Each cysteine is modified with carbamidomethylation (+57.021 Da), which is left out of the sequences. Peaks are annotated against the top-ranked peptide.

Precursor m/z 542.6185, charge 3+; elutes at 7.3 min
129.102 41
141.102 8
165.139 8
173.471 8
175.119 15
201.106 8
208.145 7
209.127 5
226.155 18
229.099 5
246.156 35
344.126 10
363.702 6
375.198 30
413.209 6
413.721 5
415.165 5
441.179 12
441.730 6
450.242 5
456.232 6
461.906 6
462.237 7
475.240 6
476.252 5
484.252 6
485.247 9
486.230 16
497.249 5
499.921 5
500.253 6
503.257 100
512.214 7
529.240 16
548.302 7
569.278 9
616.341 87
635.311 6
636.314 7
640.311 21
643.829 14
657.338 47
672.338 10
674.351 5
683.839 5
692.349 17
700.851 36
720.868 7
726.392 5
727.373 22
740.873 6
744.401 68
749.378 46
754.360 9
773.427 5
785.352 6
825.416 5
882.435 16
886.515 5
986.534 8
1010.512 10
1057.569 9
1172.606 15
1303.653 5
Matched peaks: 175.119 -> y1 | 246.156 -> y2 | 375.198 -> y3 | 503.257 -> y4 | 616.341 -> y5 | 744.401 -> y6 | 986.534 -> y7 | 1057.569 -> y8 | 1172.606 -> y9 | 1303.653 -> y10 | 700.851 -> y11(2+) | 749.378 -> y12(2+) | 499.921 -> y12(3+) | 226.155 -> b2 | 569.278 -> b5 | 640.311 -> b6 | 441.730 -> b7(2+) | 1010.512 -> b8 | 485.247 -> y4-18 | 486.230 -> y4-17 | 726.392 -> y6-18 | 727.373 -> y6-17 | 363.702 -> y6-18(2+) | 740.873 -> y12-17(2+) | 208.145 -> b2-18 | 209.127 -> b2-17 | 497.249 -> b8-17(2+) | 201.106 -> int(PM-28) | 229.099 -> int(PM) | 344.126 -> int(PMD) | 415.165 -> int(PMDA) | 441.179 -> int(PPMD) | 512.214 -> int(PPMDA) | 754.360 -> int(PPMDAK(gg)) | 500.253 -> y12(3+) isotope
Candidate sequences:
* KPPMDAK(gg)QIQEAR - very high
Modified residues: a diglycine remnant of ubiquitin on K7
Molecular formula: C68H116N22O22S
Calculated monoisotopic mass: 1624.8355 Da
Precursor error: -1.1 ppm
Intensity explained: 69%
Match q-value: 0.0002
Stretches of unproven order: none

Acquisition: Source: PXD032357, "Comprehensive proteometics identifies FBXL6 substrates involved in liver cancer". The sample material stems from Mus musculus. Experimental condition: material: liver tissue; health: hepatocellular carcinoma. The enzyme used for digestion was trypsin. Run on Orbitrap Fusion, fragmented with HCD.